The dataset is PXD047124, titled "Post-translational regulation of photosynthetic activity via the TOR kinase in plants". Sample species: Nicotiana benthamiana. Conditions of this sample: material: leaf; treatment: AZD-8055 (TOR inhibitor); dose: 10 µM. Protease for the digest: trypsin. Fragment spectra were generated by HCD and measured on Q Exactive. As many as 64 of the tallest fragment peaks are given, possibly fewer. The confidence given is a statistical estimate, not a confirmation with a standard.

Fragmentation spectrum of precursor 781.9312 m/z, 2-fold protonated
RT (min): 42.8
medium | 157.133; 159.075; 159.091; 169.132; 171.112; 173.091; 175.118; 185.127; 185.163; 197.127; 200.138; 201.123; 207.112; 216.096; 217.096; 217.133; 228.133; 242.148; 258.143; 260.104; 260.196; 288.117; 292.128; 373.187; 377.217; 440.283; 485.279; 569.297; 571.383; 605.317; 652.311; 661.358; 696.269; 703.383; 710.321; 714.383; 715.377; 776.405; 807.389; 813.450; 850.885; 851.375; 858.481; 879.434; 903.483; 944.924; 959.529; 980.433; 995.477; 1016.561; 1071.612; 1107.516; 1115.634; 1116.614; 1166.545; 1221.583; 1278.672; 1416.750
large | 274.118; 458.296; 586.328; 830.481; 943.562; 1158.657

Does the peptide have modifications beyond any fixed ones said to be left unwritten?
No modifications to list.

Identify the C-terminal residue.
That is lysine (K).

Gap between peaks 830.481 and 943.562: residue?
Subtraction gives 113.081, which matches the residue mass of leucine or isoleucine (L/I) (113.084).

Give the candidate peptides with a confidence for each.
1) FSGLSQIMQIPTLK (confidence 99%)

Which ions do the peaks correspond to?
207.112 a2, 217.096 b2-H2O, 258.143 int SGL, 260.196 y2, 274.118 b3-H2O, 292.128 b3, 373.187 int QIM, 440.283 y4-H2O, 458.296 y4, 571.383 y5, 715.377 b7-H2O, 813.450 y7-NH3, 830.481 y7, 943.562 y8, 1071.612 y9, 1158.657 y10, 1416.750 b13

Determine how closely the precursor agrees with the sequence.
theoretical_mz=781.9342; error=-3.8 ppm.